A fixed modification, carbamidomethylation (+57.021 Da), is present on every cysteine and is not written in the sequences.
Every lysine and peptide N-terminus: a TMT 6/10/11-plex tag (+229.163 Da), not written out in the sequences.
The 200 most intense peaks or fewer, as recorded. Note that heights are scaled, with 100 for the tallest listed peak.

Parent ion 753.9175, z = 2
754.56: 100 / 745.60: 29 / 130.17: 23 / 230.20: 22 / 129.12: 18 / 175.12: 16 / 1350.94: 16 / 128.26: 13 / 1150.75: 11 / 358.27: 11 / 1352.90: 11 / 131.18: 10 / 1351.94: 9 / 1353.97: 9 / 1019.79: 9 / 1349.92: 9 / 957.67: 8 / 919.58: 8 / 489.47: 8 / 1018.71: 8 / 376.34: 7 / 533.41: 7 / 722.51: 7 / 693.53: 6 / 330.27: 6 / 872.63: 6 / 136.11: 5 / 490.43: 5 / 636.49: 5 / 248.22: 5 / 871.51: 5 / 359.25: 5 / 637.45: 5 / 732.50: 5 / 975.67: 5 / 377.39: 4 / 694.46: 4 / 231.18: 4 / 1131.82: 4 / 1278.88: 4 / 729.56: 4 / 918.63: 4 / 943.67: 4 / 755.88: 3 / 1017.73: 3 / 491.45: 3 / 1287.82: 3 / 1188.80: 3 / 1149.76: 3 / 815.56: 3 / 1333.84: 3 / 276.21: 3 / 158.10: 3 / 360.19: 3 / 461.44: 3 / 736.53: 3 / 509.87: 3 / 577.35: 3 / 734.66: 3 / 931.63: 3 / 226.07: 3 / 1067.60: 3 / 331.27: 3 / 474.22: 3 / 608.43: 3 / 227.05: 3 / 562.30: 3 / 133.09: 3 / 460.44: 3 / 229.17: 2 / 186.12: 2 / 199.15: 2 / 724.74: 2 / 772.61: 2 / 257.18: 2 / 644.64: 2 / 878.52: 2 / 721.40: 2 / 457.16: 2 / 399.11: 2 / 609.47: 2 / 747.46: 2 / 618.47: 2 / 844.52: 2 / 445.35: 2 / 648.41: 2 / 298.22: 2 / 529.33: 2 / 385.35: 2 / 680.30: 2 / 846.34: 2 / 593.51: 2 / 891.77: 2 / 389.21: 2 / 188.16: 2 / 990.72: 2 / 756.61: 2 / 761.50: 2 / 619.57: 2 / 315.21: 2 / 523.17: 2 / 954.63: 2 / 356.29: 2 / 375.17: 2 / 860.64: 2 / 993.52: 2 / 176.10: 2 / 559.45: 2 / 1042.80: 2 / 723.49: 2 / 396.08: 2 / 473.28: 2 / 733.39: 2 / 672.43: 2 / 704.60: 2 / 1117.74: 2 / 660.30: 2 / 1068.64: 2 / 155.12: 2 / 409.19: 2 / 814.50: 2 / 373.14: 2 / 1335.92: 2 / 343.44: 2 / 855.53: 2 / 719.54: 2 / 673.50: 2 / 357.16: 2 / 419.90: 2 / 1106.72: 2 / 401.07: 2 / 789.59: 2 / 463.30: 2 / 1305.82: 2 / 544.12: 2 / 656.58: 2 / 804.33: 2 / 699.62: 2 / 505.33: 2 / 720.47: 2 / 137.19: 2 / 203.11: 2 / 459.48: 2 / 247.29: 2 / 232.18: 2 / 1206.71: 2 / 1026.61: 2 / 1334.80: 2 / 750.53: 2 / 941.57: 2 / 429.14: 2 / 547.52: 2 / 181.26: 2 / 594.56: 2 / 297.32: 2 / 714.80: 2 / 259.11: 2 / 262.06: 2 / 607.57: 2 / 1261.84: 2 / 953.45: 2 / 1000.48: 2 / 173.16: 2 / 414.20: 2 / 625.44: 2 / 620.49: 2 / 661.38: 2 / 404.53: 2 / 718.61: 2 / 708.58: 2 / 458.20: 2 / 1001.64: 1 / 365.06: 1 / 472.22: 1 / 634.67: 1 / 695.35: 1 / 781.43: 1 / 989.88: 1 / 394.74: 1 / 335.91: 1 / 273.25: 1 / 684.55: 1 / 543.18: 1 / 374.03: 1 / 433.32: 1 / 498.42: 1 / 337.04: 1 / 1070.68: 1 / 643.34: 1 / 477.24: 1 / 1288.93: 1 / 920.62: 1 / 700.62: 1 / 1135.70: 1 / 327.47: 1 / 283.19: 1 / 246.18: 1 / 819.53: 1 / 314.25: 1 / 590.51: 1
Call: QMFGPQVLTTR
Probability correct: 99%
Mods: only the fixed ones
Chemical formula: C64[13C]4H112N17[15N]O18S
Theoretical neutral mass: 1505.8227 Da
Share of listed intensity explained: 12%
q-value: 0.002
Precursor neutral mass: 1505.820 Da
Ions assigned: y1 = 175.12, y2 = 276.21, a1 = 330.27, b1 = 358.27, a2 = 461.44, b2 = 489.47, y9(2+) = 509.87, a3 = 608.43, b3-H2O = 618.47, b3 = 636.49, b4 = 693.53, b5-H2O = 772.61, y7 = 814.50, y8 = 871.51, b6 = 918.63, b7 = 1017.73, y9 = 1018.71, y10 = 1149.76

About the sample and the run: Sample species: Homo sapiens. The proteins had been digested by trypsin. Instrument = Orbitrap Fusion; fragmentation = HCD. MS2 resolution: low (0.5 m/z tolerance).